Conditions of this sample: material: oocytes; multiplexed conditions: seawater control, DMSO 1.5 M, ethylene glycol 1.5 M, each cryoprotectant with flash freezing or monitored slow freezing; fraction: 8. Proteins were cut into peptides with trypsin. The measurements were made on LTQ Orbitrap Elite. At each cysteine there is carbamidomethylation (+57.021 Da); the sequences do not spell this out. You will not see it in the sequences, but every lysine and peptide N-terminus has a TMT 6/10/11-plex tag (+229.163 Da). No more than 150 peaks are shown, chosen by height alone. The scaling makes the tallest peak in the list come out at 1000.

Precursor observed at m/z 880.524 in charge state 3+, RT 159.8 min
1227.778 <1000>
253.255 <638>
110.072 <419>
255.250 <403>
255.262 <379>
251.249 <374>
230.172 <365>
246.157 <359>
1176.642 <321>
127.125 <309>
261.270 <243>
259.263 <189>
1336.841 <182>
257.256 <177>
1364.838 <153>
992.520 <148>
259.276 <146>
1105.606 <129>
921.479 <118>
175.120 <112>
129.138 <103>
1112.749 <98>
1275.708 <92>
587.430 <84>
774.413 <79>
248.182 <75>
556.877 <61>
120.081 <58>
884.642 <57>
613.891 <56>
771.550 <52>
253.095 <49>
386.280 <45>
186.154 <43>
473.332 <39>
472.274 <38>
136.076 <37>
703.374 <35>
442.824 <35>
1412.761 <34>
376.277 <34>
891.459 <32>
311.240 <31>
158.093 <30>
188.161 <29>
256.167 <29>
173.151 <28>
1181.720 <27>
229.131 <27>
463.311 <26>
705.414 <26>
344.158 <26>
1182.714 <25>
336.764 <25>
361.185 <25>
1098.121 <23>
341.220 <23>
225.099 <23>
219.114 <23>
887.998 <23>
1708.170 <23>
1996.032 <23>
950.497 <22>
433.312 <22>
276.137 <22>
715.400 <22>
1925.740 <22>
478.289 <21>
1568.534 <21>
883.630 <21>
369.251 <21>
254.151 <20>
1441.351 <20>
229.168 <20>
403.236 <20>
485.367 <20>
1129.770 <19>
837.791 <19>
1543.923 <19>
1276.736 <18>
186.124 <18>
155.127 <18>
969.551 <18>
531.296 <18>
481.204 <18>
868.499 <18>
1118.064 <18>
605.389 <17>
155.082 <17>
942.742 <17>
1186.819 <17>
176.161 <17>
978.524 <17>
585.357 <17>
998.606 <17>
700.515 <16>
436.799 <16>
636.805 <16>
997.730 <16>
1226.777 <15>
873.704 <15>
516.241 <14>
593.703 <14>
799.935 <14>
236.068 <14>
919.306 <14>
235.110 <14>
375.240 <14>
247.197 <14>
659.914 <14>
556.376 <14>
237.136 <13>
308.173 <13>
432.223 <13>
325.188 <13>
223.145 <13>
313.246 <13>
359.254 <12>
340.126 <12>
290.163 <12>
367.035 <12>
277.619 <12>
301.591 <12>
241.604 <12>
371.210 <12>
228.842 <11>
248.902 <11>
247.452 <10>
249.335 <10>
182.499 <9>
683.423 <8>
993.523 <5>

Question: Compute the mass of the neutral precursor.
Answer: 2638.550 Da; that is (m/z − 1.00728) times 3.

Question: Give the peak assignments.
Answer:
y(1) +R: 175.12
y(2) +A: 246.16
y(3) +D: 361.19
y(4) +A: 432.22
y(7) +GLT: 703.37
y(8) +A: 774.41
y(9) +F: 921.48
y(10) +A: 992.52
y(11) +L: 1105.61
y(12) +A: 1176.64
y(13) +V: 1275.71
y(14) +H: 1412.76
b(1) +K: 587.43
b(2) +I: 700.52
b(3) +A: 771.55
b(3) 2+: 386.28
b(4) +L: 884.64
b(4) 2+: 442.82
b(5) +L: 997.73
b(6) +D: 1112.75
b(6) 2+: 556.88
b(7) +D: 1227.78
b(8) +H: 1364.84
y(1)-NH3: 158.09
y(2)-NH3: 229.13
y(3)-NH3: 344.16
y(5)-NH3: 516.24
b(7)-H2O 2+: 605.39
a(8): 1336.84
int AF: 219.11
int DH-CO: 225.10
int HV: 237.14
int DH: 253.10
int ALA: 256.17
int FAG: 276.14
int HVA: 308.17
int ALAF: 403.24
int LDDH: 481.20
imm. H: 110.07
imm. F: 120.08
whole tag: 230.17
reporter ion: 127.13
reporter ion: 129.14
y(10) M+1: 993.52

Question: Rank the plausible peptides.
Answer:
- KIALLDDHVALAFAGLTADAR [99%]

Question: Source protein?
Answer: Proteasome subunit alpha type (MGAL_10B051070, A0A8B6HUT7), residues 63 to 83; number of other genes with the same peptide: 1.

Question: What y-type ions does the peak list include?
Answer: y1, y2, y3, y4, y7, y8, y9, y10, y11, y12, y13 and y14.